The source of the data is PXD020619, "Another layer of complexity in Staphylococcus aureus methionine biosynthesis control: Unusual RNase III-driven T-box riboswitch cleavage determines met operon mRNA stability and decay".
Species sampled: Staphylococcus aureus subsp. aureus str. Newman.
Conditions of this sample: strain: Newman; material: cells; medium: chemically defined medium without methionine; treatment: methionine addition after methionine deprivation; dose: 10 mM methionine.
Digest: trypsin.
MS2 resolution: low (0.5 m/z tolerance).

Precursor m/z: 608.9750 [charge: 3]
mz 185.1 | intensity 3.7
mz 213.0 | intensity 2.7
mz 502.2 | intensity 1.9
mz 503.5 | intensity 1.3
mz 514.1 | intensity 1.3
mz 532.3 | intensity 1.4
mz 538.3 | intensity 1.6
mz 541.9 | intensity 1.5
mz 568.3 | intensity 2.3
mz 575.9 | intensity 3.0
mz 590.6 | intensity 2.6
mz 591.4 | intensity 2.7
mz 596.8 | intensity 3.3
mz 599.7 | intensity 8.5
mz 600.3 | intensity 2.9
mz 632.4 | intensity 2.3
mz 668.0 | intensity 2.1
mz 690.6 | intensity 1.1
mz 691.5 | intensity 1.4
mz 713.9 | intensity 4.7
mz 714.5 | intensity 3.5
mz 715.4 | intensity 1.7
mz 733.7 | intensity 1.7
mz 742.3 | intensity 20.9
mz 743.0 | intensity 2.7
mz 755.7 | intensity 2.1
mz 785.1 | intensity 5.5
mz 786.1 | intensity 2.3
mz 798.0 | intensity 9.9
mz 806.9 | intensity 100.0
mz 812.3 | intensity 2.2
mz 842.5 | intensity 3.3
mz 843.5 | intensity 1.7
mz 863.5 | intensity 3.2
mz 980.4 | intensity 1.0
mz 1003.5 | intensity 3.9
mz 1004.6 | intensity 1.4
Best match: VIEGYQEIIHNESQR[+10.0083]
Certainty: 99%
Lower-ranked matches: none
PTMs: a heavy SILAC label on R15
Calculated mass: 1823.9041 Da
Precursor error: -0.5 ppm
Share of listed intensity explained: 64%
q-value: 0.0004
Protein's organism: Staphylococcus aureus
Measured neutral mass: 1823.903 Da
What each peak is: 806.9 = y13^2+, 742.3 = y12^2+, 798.0 = y13-18^2+, 863.5 = y14^2+, 213.0 = b2, 632.4 = y10^2+, 568.3 = y9^2+